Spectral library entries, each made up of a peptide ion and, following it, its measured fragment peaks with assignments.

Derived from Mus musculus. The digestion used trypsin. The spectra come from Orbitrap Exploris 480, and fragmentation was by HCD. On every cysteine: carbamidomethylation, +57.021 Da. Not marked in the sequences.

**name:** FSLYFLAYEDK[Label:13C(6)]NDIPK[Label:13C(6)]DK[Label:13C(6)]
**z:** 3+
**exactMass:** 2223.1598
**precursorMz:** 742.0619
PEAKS
[120.081 999] [Imm-F]
[135.123 106] [y1-H2O]
[136.076 252] [Imm-Y]
[149.045 50]
[162.092 74]
[167.055 51]
[173.129 62]
[207.113 359] [a2]
[217.097 115] [b2-H2O]
[232.175 136] [int PK[Label:13C(6)]]
[233.164 73] [int FL-CO]
[235.108 271] [b2]
[249.160 110] [int LY-CO]
[261.160 75] [int FL]
[268.160 154] [y2]
[277.155 103] [int LY]
[281.052 66]
[283.144 86] [int YF-CO]
[299.062 217]
[311.139 138] [int YF]
[330.181 246] [b3-H2O]
[332.196 48] [int FLA]
[347.203 73] [int PK[Label:13C(6)]D]
[348.192 77] [b3]
[355.070 55]
[359.028 108]
[364.189 65] [int SLY]
[378.064 52]
[402.274 42] [y3]
[415.038 52]
[424.223 141] [int LYF]
[481.317 55] [y4-H2O]
[483.261 47] [a4]
[495.261 56] [int YFLA]
[498.325 66]
[499.328 659] [y4]
[511.257 47] [b4]
[612.413 138] [y5]
[691.870 86] [y11^2+]
[727.389 151] [y12^2+]
[783.932 149] [y13^2+]
[841.487 81] [y7]
[857.466 224] [y14^2+]
[884.406 66]
[937.514 45]
[938.504 45]
[938.997 177] [y15^2+]
[955.449 104]
[975.599 75] [y8]
[995.539 94] [y16^2+]
[1039.053 56] [y17^2+]
[1039.552 83] [y17^2+ 13C]
[1040.539 41]
[1068.531 60]
[1090.627 75] [y9]
[1102.517 53]
[1215.597 57]
[1219.669 121] [y10]
[1265.590 55]
[1378.676 78]
[1379.674 79]
[1382.734 132] [y11]
[1453.766 154] [y12]
[1566.854 39] [y13]
Assignment confidence: 0.99

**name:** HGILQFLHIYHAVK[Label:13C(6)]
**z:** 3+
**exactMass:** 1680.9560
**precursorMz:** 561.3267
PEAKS
[110.071 999] [Imm-H]
[120.081 302] [Imm-F]
[127.076 137]
[129.103 49]
[131.082 42]
[133.086 273]
[135.123 145] [y1-H2O]
[136.076 142] [Imm-Y]
[136.107 155] [y1-NH3]
[143.107 34]
[143.119 48]
[147.066 50]
[153.133 217] [y1]
[157.086 80]
[159.077 45]
[159.092 38]
[173.130 118]
[177.112 112]
[195.087 115] [b2]
[201.114 67]
[242.151 41] [int LQ]
[245.139 56]
[252.201 78] [y2]
[290.162 36] [b3-H2O]
[301.130 48] [int YH]
[308.172 96] [b3]
[323.239 35] [y3]
[329.147 37]
[372.169 58] [int YHA]
[414.218 51]
[421.253 80] [b4]
[437.259 44] [y7^2+]
[444.585 49]
[444.919 59]
[453.916 72]
[473.766 146] [b8^2+]
[485.255 46] [int IYHA]
[527.306 156]
[530.311 92] [b9^2+]
[545.316 35]
[548.281 66]
[549.316 158] [b5]
[611.842 127] [b10^2+]
[622.326 49]
[623.362 102] [y5]
[661.434 90]
[666.378 64]
[666.879 71]
[668.392 61] [a6]
[680.368 132] [b11^2+]
[696.386 165] [b6]
[715.899 50] [b12^2+]
[736.450 104] [y6]
[809.465 170] [b7]
[859.435 64]
[873.506 120] [y7]
[947.536 46]
[986.596 38] [y8]
[1000.479 76]
[1006.500 142]
[1059.623 48] [b9]
[1119.580 42]
[1222.689 76] [b10]
[1223.672 35]
Assignment confidence: 0.99

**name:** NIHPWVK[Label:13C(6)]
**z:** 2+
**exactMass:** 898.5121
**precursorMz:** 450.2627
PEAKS
[110.071 882] [Imm-H]
[120.081 81]
[122.081 36]
[129.103 71]
[130.066 82]
[131.108 39]
[133.087 48]
[135.123 373] [y1-H2O]
[136.076 48]
[136.107 371] [y1-NH3]
[141.103 91]
[153.133 412] [y1]
[155.118 139]
[166.062 51]
[175.121 40]
[183.113 166]
[200.139 982] [a2]
[228.135 70] [b2]
[233.139 91]
[235.119 167] [int HP]
[251.151 71] [int IH]
[252.202 211] [y2]
[256.144 112] [int PW-CO]
[258.162 41]
[261.134 80]
[274.132 54]
[282.179 40]
[284.139 415] [int PW]
[284.167 37]
[298.142 63]
[327.696 35]
[330.157 75]
[336.700 204] [y5^2+]
[341.695 101]
[347.183 252] [b3-H2O]
[348.170 79] [b3-NH3]
[355.211 64]
[361.029 56]
[363.030 47]
[365.193 367] [b3]
[376.199 38]
[383.208 175] [int PWV]
[393.243 38] [y6^2+]
[398.234 278]
[403.188 165]
[421.201 70] [int HPW]
[426.247 103]
[433.239 57]
[438.281 243] [y3]
[502.258 50]
[520.265 88] [int HPWV]
[534.332 35]
[535.334 999] [y4]
[539.331 43]
[544.272 53]
[610.367 41]
[620.335 67] [a5]
[643.338 40]
[648.324 141] [b5]
[654.382 623]
[672.392 235] [y5]
[682.374 77]
[719.400 39]
[795.463 95]
Assignment confidence: 0.99